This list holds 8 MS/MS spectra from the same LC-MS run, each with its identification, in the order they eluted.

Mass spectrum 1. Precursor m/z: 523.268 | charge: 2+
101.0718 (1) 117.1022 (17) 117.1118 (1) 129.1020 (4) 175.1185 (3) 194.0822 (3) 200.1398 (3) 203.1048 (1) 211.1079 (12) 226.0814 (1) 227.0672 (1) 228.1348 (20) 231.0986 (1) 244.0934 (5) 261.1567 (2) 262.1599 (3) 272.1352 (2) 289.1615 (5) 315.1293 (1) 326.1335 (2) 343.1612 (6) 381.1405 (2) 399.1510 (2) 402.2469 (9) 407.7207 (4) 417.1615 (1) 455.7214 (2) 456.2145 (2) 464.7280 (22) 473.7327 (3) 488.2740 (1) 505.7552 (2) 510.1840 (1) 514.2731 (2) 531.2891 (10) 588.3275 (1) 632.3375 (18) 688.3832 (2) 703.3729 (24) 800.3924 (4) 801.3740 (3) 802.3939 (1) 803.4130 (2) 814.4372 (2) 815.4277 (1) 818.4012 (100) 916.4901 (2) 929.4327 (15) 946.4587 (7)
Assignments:
175.1185 → y1+ +R
289.1615 → y2+ +N
402.2469 → y3+ +I
531.2891 → y4+ +E
632.3375 → y5+ +T
703.3729 → y6+ +A
818.4012 → y7+ +D
946.4587 → y8+ +Q
473.7327 → y8++
228.1348 → b2+ +VQ
343.1612 → b3+ +D
272.1352 → y2-NH3+
800.3924 → y7-H2O+
801.3740 → y7-NH3+
929.4327 → y8-NH3+
464.7280 → y8-H2O++
211.1079 → b2-NH3+
326.1335 → b3-NH3+
200.1398 → a2+
203.1048 → internal-TE-CO
231.0986 → internal-TE
244.0934 → internal-QD
315.1293 → internal-QDA
417.1615 → internal-DATE
101.0718 → immonium Q
Hits:
1) VQDATEINR (confident, 99%)
Calculated monoisotopic mass: 1044.5200 Da
Explained intensity: 82%
Measured neutral mass: 1044.521 Da

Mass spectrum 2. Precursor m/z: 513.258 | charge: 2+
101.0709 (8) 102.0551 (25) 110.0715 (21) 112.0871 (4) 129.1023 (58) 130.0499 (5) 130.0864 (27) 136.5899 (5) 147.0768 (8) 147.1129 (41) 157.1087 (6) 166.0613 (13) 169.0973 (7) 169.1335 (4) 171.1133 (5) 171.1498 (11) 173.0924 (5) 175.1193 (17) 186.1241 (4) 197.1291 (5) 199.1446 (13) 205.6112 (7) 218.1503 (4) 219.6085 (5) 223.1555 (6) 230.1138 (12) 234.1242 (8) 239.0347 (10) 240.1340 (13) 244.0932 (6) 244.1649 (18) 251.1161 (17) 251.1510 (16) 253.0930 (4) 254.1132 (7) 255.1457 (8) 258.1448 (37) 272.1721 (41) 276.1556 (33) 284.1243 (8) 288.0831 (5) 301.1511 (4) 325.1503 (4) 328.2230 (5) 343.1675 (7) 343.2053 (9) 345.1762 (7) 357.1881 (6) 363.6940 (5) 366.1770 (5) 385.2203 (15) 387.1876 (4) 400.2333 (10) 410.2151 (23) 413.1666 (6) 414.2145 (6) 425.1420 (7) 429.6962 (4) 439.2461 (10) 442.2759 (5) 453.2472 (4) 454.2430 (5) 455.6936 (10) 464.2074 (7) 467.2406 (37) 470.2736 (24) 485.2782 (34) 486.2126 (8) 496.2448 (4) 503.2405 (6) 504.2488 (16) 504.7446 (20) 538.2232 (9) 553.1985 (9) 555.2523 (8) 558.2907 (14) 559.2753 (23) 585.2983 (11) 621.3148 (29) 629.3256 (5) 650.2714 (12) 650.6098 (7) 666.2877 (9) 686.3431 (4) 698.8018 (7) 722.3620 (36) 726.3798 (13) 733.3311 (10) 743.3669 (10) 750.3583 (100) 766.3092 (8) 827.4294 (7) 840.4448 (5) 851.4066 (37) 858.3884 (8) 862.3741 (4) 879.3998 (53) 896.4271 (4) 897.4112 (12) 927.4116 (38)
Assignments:
147.1129 → y1+ +K
276.1556 → y2+ +E
559.2753 → y5+ +PGE
467.2406 → b3+ +RFY
621.3148 → b5+ +PG
750.3583 → b6+ +E
879.3998 → b7+ +E
129.1023 → y1-H2O+
130.0864 → y1-NH3+
258.1448 → y2-H2O+
387.1876 → y3-H2O+
733.3311 → b6-NH3+
862.3741 → b7-NH3+
439.2461 → a3+
722.3620 → a6+
851.4066 → a7+
504.2488 → p-H2O++
504.7446 → p-NH3++
284.1243 → internal-PGE
413.1666 → internal-PGEE
102.0551 → immonium E
112.0871 → immonium R-NH3
Hits:
1) RFYPGEEK (fairly confident, 95%)
Calculated monoisotopic mass: 1024.4978 Da
Explained intensity: 45%
Measured neutral mass: 1024.501 Da

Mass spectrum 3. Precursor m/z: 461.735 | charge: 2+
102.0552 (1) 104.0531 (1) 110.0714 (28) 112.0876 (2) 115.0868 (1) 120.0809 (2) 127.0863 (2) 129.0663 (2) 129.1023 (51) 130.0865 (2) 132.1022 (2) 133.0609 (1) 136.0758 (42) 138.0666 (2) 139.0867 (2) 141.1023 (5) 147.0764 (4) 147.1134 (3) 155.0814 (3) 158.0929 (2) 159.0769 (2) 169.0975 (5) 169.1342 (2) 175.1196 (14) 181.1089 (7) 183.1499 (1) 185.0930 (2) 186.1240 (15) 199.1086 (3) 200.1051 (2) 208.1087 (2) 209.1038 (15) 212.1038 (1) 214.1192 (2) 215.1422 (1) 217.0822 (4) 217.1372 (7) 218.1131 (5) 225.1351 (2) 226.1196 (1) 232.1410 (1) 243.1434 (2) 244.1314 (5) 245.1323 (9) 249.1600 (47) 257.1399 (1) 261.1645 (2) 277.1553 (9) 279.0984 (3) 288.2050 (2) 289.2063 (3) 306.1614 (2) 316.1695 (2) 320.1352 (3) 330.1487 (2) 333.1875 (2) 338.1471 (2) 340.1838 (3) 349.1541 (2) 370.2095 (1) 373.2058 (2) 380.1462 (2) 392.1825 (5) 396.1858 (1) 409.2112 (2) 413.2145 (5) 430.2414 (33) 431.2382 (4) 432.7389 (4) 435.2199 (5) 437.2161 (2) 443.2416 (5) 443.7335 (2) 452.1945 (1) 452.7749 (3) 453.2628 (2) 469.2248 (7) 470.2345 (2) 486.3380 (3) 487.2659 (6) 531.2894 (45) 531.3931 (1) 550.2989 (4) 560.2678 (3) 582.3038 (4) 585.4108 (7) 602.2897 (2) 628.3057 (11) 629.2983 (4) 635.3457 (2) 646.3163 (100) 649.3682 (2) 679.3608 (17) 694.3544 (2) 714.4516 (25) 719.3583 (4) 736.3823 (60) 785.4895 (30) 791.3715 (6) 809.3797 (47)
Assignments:
175.1196 → y1+ +R
232.1410 → y2+ +G
333.1875 → y3+ +T
430.2414 → y4+ +P
531.2894 → y5+ +T
646.3163 → y6+ +D
809.3797 → y7+ +Y
277.1553 → b2+ +IY
392.1825 → b3+ +D
158.0929 → y1-NH3+
413.2145 → y4-NH3+
257.1399 → y5-H2O++
628.3057 → y6-H2O+
791.3715 → y7-H2O+
396.1858 → y7-H2O++
249.1600 → a2+
159.0769 → internal-TG
199.1086 → internal-TP
217.0822 → internal-DT
279.0984 → internal-YD
380.1462 → internal-YDT
112.0876 → immonium R-NH3
136.0758 → immonium Y
Hits:
1) IYDTPTGR (confident, 99%)
Calculated monoisotopic mass: 921.4556 Da
Explained intensity: 47%
Measured neutral mass: 921.455 Da

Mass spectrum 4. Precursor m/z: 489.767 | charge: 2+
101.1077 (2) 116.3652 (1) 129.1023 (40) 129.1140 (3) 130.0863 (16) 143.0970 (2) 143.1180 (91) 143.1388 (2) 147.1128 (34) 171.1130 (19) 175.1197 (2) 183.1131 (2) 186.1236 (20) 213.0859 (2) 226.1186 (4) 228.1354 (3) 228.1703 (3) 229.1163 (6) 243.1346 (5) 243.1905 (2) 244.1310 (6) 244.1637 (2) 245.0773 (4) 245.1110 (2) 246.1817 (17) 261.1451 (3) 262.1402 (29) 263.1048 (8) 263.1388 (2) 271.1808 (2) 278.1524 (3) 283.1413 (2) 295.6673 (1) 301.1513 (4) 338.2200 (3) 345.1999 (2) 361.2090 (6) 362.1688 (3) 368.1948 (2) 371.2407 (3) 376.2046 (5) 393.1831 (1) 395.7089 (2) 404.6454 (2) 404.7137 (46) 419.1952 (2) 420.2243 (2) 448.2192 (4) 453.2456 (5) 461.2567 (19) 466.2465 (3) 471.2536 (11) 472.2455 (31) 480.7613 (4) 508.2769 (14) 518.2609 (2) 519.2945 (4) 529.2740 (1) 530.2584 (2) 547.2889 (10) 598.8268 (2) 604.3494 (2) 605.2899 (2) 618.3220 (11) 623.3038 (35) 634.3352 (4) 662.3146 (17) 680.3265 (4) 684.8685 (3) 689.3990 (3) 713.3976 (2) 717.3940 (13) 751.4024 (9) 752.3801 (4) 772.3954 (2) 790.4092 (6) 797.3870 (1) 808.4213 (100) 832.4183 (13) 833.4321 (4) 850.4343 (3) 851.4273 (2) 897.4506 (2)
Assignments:
147.1128 → y1+ +K
262.1402 → y2+ +D
361.2090 → y3+ +V
508.2769 → y4+ +F
623.3038 → y5+ +D
751.4024 → y6+ +K
376.2046 → y6++
808.4213 → y7+ +G
404.7137 → y7++
461.2567 → y8++ +L
171.1130 → b2+ +GL
228.1354 → b3+ +G
471.2536 → b5+ +KD
618.3220 → b6+ +F
717.3940 → b7+ +V
832.4183 → b8+ +D
129.1023 → y1-H2O+
130.0863 → y1-NH3+
244.1310 → y2-H2O+
245.1110 → y2-NH3+
605.2899 → y5-H2O+
790.4092 → y7-H2O+
395.7089 → y7-H2O++
338.2200 → b4-H2O+
453.2456 → b5-H2O+
301.1513 → b6-NH3++
143.1180 → a2+
689.3990 → a7+
480.7613 → p-H2O++
186.1236 → internal-GK
263.1048 → internal-DF
362.1688 → internal-DFV
448.2192 → internal-GKDF
101.1077 → immonium K
Hits:
1) GLGKDFVDK (confident, 99%)
Calculated monoisotopic mass: 977.5182 Da
Explained intensity: 76%
Measured neutral mass: 977.519 Da

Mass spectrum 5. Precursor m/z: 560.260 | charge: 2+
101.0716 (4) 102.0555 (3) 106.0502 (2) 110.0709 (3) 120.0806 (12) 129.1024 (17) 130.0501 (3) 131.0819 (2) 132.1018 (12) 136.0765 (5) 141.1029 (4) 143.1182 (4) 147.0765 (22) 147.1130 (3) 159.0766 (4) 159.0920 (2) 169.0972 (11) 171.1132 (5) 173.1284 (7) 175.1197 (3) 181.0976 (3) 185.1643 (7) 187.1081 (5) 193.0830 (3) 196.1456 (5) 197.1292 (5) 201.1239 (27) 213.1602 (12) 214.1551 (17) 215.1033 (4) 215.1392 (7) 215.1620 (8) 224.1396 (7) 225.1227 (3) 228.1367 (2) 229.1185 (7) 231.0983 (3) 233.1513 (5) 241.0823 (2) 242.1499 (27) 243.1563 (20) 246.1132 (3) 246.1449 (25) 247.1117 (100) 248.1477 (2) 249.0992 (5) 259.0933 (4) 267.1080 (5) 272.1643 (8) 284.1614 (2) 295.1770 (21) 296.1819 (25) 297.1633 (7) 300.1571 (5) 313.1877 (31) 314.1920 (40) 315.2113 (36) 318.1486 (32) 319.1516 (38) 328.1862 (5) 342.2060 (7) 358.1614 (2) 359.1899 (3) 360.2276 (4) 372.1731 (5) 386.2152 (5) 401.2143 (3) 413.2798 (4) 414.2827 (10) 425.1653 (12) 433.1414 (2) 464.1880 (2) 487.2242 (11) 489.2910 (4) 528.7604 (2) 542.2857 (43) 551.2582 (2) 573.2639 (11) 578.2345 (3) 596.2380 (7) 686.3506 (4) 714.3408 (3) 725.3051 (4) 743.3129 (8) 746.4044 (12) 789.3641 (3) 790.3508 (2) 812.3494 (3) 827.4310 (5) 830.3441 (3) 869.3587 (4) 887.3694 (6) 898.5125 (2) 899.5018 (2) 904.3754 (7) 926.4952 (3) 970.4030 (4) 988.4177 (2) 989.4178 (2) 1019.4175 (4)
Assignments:
132.1018 → y1+ +L
233.1513 → y2+ +T
267.1080 → b2+ +EH
596.2380 → b5+ +SQN
743.3129 → b6+ +F
830.3441 → b7+ +S
887.3694 → b8+ +G
988.4177 → b9+ +T
215.1392 → y2-H2O+
272.1643 → y3-H2O+
359.1899 → y4-H2O+
487.2242 → y9-NH3++
249.0992 → b2-H2O+
464.1880 → b4-H2O+
578.2345 → b5-H2O+
725.3051 → b6-H2O+
869.3587 → b8-H2O+
970.4030 → b9-H2O+
102.0555 → a1+
551.2582 → p-H2O++
101.0716 → immonium Q
110.0709 → immonium H
120.0806 → immonium F
989.4178 → b9+ 13C
Hits:
1) EHSQNFSGTL (fairly confident, 90%)
Calculated monoisotopic mass: 1118.4993 Da
Explained intensity: 14%
Measured neutral mass: 1118.505 Da

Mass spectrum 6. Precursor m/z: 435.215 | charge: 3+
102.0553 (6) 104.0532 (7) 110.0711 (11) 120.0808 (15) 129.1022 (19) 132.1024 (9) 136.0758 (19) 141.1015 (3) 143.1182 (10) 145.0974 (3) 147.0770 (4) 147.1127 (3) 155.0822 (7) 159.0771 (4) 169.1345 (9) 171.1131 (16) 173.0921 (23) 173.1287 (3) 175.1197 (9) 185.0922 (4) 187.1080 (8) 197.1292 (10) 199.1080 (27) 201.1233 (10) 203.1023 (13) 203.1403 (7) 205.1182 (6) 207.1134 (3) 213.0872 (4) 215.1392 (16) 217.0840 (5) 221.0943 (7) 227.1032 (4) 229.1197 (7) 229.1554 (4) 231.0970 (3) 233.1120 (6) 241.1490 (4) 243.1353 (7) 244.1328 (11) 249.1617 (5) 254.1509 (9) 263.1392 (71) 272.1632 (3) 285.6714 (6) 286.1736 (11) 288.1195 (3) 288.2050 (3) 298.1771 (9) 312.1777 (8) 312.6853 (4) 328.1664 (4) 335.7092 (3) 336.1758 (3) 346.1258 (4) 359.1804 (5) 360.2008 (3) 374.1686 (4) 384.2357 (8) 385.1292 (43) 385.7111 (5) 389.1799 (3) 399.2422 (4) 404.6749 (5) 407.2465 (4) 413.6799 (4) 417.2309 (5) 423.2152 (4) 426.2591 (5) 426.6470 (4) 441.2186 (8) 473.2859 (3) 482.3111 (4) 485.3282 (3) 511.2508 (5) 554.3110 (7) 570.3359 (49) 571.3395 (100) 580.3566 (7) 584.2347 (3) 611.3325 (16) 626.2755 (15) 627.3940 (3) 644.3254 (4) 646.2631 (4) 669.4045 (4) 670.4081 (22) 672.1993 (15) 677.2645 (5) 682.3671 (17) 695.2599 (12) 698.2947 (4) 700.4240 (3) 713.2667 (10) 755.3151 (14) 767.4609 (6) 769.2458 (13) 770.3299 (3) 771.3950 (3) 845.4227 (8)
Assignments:
175.1197 → y1+ +R
312.1777 → y2+ +H
441.2186 → y3+ +E
554.3110 → y4+ +I
611.3325 → y5+ +G
682.3671 → y6+ +A
845.4227 → y7+ +Y
423.2152 → y7++
231.0970 → b2+ +TE
346.1258 → b3+ +D
213.0872 → b2-H2O+
203.1023 → a2+
102.0553 → immonium E
110.0711 → immonium H
136.0758 → immonium Y
Hits:
1) TEDLYAGIEHR (fairly confident, 90%)
Calculated monoisotopic mass: 1302.6204 Da
Explained intensity: 14%
Measured neutral mass: 1302.623 Da

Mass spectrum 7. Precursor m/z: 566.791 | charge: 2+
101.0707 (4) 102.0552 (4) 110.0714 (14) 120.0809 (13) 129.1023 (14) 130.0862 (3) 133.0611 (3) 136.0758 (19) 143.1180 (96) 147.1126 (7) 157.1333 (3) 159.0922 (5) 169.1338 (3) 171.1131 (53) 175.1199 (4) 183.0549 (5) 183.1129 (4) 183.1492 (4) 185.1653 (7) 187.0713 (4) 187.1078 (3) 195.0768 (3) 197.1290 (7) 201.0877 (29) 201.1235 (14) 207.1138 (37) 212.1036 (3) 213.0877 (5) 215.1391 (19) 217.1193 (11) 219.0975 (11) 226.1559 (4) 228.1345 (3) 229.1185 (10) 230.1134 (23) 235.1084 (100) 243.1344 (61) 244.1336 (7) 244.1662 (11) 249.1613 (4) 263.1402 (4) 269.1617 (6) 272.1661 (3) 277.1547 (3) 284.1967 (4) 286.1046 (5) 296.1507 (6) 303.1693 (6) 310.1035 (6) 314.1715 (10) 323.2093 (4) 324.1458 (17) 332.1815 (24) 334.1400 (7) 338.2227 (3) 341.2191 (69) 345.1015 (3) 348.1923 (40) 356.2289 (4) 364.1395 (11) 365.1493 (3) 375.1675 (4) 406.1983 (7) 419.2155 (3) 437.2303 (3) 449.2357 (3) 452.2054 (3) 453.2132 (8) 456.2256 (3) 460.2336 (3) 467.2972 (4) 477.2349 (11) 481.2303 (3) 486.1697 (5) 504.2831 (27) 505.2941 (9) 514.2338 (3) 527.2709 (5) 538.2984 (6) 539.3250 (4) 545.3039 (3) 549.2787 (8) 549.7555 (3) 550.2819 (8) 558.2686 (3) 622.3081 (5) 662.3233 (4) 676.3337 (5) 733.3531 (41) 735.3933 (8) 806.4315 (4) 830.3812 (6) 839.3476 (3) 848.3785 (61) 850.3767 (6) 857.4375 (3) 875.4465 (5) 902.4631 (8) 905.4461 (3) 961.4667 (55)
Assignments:
147.1126 → y1+ +K
244.1662 → y2+ +P
341.2191 → y3+ +P
504.2831 → y4+ +Y
676.3337 → y6+ +GD
733.3531 → y7+ +G
848.3785 → y8+ +D
961.4667 → y9+ +L
481.2303 → y9++
171.1131 → b2+ +AV
284.1967 → b3+ +L
129.1023 → y1-H2O+
130.0862 → y1-NH3+
226.1559 → y2-H2O+
323.2093 → y3-H2O+
830.3812 → y8-H2O+
143.1180 → a2+
136.0758 → immonium Y
Hits:
1) AVLDGGDYPPK isolated at M+1 (confident, 99%)
Calculated monoisotopic mass: 1130.5608 Da
Explained intensity: 39%
Measured neutral mass: 1131.567 Da (M+1 peak)

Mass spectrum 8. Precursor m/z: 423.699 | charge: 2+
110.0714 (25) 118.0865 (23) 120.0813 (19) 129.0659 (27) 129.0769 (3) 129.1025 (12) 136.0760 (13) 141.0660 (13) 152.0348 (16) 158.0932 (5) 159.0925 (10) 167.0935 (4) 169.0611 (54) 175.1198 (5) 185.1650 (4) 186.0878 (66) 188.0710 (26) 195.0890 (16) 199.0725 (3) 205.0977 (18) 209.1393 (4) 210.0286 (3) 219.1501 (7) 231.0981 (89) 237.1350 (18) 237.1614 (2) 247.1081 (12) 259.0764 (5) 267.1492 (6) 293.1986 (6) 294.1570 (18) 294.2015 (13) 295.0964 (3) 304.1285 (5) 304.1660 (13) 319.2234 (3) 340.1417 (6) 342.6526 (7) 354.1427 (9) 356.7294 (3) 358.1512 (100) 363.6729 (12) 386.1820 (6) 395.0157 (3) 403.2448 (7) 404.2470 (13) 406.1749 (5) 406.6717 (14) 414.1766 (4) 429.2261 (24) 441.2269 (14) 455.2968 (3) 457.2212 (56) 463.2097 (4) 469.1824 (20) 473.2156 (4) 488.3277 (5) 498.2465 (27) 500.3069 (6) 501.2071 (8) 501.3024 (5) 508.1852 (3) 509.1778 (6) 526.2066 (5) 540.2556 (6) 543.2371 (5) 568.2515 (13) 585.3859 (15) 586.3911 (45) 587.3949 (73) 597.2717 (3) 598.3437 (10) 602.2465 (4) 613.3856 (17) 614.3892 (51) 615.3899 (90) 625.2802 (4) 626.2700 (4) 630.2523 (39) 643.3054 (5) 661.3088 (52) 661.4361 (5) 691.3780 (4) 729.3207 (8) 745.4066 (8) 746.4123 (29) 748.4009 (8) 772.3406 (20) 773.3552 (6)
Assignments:
205.0977 → y1+ +W
304.1660 → y2+ +V
441.2269 → y3+ +H
498.2465 → y4+ +G
661.3088 → y5+ +Y
186.0878 → b2+ +GQ
406.1749 → b4+ +YG
543.2371 → b5+ +H
772.3406 → y6-NH3+
169.0611 → b2-NH3+
526.2066 → b5-NH3+
625.2802 → b6-NH3+
158.0932 → a2+
294.1570 → internal-GHV
358.1512 → internal-YGH
457.2212 → internal-YGHV
110.0714 → immonium H
136.0760 → immonium Y
159.0925 → immonium W
Hits:
1) GQYGHVW (confident, 98%)
Calculated monoisotopic mass: 845.3820 Da
Explained intensity: 35%
Measured neutral mass: 845.383 Da

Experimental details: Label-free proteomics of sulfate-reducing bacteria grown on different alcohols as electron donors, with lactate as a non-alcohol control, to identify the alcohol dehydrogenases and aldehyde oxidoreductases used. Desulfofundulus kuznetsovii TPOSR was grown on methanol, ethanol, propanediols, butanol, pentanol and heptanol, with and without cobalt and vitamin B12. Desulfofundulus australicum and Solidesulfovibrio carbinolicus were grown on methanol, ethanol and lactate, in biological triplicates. Mid-exponential cells pelleted, sonicated, reduced (DTT), urea-denatured, acrylamide-alkylated, protein aggregation capture on magnetic beads, on-bead trypsin digestion, C8 cleanup; label-free nLC-MS/MS on Orbitrap Exploris 480. Sample details: organism: Desulfofundulus kuznetsovii; strain: TPOSR; material: cells; genotype: wild type; treatment: electron donor: lactate (control); dose: 20 mM; time: mid-exponential phase; setting: 55 °C. Protein digestion was performed with trypsin. Which instrument and fragmentation? Orbitrap Exploris 480 and HCD.